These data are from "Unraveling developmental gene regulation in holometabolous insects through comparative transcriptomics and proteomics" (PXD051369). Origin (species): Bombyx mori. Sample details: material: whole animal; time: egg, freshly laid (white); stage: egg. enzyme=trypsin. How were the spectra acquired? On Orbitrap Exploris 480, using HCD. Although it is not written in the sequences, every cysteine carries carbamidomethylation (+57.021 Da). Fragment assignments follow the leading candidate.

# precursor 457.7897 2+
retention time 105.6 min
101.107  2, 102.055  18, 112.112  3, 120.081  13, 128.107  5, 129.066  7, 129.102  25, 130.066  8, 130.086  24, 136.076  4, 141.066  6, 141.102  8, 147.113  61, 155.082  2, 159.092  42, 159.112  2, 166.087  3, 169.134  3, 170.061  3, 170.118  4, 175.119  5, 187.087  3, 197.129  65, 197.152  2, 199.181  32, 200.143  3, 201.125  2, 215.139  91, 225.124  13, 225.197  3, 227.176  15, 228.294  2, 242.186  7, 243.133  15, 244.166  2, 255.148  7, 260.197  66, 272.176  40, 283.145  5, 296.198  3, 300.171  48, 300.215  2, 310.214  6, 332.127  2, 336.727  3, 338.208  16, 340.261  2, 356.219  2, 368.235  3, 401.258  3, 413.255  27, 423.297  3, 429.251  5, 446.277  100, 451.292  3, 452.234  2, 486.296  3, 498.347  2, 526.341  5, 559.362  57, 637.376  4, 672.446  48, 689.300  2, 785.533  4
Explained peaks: K immonium = 101.11, a1+ = 102.06, y1-H2O+ = 129.10, y1-NH3+ = 130.09, y1+ = 147.11, W immonium = 159.09, internal LL-CO = 199.18, a2+ = 215.14, b2-H2O+ = 225.12, internal LL = 227.18, y2-H2O+ = 242.19, b2+ = 243.13, y2+ = 260.20, internal IW-CO = 272.18, internal IW = 300.17, y5++ = 336.73, b3-H2O+ = 338.21, internal LLI = 340.26, b3+ = 356.22, internal LIW = 413.26, y3-NH3+ = 429.25, y3+ = 446.28, b4-H2O+ = 451.29, internal LLIW = 526.34, y4+ = 559.36, b5-H2O+ = 637.38, y5+ = 672.45, y6+ = 785.53
Peptide matches:
1. ELLIWLK (confidence 0.99)
PTMs: none
Calculated monoisotopic mass: 913.5637 Da
Precursor mass error: +1.3 ppm
Cleavages seen: 6 of 6
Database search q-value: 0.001
Protein match: Ubiquitin-related modifier 1 homolog (Q1HQ10)
Protein positions: 48-54
Organism: Bombyx mori
Order taken from the database: none